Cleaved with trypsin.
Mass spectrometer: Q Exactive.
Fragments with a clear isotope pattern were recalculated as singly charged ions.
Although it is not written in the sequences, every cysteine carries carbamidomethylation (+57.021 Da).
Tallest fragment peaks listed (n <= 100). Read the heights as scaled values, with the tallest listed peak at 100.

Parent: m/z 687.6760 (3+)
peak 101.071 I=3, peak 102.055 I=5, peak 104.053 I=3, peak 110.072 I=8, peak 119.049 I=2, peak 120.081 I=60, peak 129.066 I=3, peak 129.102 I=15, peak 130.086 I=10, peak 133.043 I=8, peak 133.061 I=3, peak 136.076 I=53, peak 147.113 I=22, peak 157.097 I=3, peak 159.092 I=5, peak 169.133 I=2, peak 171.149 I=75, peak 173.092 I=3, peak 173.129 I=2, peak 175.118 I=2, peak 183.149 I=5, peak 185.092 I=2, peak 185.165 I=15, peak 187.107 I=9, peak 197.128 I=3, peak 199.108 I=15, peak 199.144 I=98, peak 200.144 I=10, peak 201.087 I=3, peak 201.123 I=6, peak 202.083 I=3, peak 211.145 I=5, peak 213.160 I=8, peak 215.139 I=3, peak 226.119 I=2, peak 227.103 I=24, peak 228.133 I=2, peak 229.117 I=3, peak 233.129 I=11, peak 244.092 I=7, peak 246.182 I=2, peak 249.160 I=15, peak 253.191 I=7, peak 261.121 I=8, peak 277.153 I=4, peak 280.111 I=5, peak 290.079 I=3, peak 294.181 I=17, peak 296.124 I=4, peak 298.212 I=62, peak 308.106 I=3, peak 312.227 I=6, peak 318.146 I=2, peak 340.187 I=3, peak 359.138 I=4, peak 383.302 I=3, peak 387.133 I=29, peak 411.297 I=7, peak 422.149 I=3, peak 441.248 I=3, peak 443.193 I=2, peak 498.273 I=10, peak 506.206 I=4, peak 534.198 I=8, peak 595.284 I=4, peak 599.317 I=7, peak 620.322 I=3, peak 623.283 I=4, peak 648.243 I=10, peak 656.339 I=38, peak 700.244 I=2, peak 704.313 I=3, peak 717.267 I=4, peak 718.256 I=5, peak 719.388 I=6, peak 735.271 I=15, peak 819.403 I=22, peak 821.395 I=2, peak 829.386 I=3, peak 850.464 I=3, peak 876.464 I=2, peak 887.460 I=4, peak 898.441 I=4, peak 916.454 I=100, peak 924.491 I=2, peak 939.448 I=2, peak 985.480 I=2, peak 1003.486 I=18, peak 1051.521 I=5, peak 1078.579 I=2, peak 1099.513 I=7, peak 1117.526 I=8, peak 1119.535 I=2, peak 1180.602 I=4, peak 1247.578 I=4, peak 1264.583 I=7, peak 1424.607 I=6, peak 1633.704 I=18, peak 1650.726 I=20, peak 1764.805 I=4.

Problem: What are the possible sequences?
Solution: VVVLPECFNSPYGTGFFK [confident]

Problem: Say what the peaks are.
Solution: y1 (147.113), y2 (294.181), y3 (441.248), y4 (498.273), y5 (599.317), y6 (656.339), y7 (819.403), y8 (916.454), y9 (1003.486), y10 (1117.526), y14 (1650.726), b2 (199.144), b3 (298.212), b4 (411.297), y1-H2O (129.102), y1-NH3 (130.086), y2-NH3 (277.153), y8-H2O (898.441), y9-H2O (985.480), y10-H2O (1099.513), y11-NH3 (1247.578), y14-NH3 (1633.704), a2 (171.149), a4 (383.302), int SP-CO (157.097), int LP-CO (183.149), int SP (185.092), int VL-CO (185.165), int PE-CO (199.108), int NS (202.083), int LP (211.145), int VL (213.160), int PE (227.103), int PY-CO (233.129), int PY (261.121), int CF-CO (280.111), int EC (290.079), int CF (308.106), int VVL (312.227), int PYG (318.146), int LPE (340.187), int PEC (387.133), int CFN (422.149), int PECF (534.198), int PYGTGF (623.283), int PECFN (648.243), int PECFNS (735.271), imm. E (102.055), imm. F (120.081), imm. C(cam) (133.043), imm. Y (136.076)

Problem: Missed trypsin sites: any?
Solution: None present.

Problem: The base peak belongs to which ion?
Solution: m/z 916.454 is labelled y8, which refers to the last 8 residues (PYGTGFFK), charge 1+.